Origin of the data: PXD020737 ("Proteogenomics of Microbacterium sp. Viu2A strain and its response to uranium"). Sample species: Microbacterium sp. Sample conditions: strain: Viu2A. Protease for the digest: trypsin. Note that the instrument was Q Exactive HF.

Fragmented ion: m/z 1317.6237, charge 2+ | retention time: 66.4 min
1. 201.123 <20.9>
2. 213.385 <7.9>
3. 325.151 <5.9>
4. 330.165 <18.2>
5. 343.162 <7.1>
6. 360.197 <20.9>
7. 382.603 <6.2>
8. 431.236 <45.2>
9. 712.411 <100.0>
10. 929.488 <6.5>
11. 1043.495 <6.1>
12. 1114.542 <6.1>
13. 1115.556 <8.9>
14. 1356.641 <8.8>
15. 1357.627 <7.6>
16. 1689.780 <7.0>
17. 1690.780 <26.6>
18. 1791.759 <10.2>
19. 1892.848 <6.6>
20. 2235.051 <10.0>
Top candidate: TVEAPSGTTTGFENQADTDPAIAANR - highly likely
Calculated mass: 2633.2205 Da
Precursor error: +4.7 ppm
Share of listed intensity explained: 71%
Bond coverage: 9 of 25
From protein: L-glutamate gamma-semialdehyde dehydrogenase (F6W70_01005, A0AAD3ZZ11)
Protein positions: 474-499
Measured neutral mass: 2633.233 Da
Residues whose order the peaks leave open: T1-V2, A4-T10, G11-E13, N14-Q15, D17-D19, P20-I22, A24-R26
Fragment ions: 360.197 (y3); 431.236 (y4); 712.411 (y7); 1043.495 (y10); 1114.542 (y11); 1356.641 (y13); 1689.780 (y16); 201.123 (b2); 330.165 (b3); 343.162 (int PSGT)